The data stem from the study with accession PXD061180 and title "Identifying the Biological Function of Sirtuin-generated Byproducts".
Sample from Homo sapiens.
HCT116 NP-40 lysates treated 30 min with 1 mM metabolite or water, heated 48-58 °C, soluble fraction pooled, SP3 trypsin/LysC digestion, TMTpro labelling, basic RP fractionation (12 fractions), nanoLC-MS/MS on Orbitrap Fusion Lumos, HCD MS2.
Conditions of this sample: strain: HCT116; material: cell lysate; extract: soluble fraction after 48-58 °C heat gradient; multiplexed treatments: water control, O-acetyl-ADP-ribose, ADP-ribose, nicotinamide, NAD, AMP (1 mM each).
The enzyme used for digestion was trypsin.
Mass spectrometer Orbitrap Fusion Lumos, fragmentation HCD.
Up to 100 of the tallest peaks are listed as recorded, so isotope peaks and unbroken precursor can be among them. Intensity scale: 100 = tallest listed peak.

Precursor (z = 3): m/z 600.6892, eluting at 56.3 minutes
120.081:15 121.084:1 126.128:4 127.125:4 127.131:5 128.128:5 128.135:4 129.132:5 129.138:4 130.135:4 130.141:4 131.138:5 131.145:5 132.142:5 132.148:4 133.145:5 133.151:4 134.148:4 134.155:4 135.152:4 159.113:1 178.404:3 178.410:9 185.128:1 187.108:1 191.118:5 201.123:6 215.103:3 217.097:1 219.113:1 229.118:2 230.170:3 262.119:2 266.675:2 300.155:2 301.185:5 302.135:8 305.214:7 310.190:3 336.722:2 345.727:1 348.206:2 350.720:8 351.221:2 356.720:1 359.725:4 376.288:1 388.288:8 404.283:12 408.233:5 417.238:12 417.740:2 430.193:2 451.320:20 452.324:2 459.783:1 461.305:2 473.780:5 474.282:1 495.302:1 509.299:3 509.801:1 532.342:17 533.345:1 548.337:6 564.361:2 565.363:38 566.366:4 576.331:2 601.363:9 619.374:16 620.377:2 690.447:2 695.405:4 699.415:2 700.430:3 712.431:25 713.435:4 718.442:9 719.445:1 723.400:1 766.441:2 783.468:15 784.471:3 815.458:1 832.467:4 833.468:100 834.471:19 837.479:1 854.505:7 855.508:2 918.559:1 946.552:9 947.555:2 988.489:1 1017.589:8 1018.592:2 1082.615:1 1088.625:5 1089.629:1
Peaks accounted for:
451.32  y1
565.36  y2
712.43  y3
356.72  y3^2
783.47  y4
854.51  y5
1082.62  y7
404.28  b1
532.34  b2
619.37  b3
718.44  b4
833.47  b5
946.55  b6
1017.59  b7
1088.63  b8
548.34  y2-17
695.41  y3-17
348.21  y3-17^2
766.44  y4-17
837.48  y5-17
700.43  b4-18
815.46  b5-18
376.29  a1
690.45  a4
918.56  a6
159.11  int(SV-28)
185.13  int(IA)
187.11  int(SV)
191.12  int(AF-28)
201.12  int(DI-28)
215.10  int(VD)
219.11  int(AF)
229.12  int(DI)
262.12  int(FN)
300.16  int(DIA)
302.14  int(SVD)
430.19  int(QSVD)
120.08  imm F
305.21  cleaved tag
126.13  tag reporter
127.13  tag reporter
127.13  tag reporter
128.13  tag reporter
128.14  tag reporter
129.13  tag reporter
129.14  tag reporter
130.14  tag reporter
130.14  tag reporter
131.14  tag reporter
131.15  tag reporter
132.14  tag reporter
132.15  tag reporter
133.15  tag reporter
133.15  tag reporter
134.15  tag reporter
134.16  tag reporter
135.15  tag reporter
121.08  imm F+i
452.32  y1+i
533.35  b2+i
566.37  y2+i
620.38  b3+i
713.44  y3+i
719.45  b4+i
784.47  y4+i
834.47  b5+i
855.51  y5+i
947.56  b6+i
1018.59  b7+i
1089.63  b8+i
Candidate sequences:
1. [TMTpro]-VQSVDIAAFNK[TMTpro]: 99%
Mods: a TMTpro tag on the N-terminus and a TMTpro tag on K11
Calculated mass: 1799.0438 Da
Precursor error: +1.1 ppm
Explained intensity: 82%
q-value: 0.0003
Peptide ends: one end was not made by the enzyme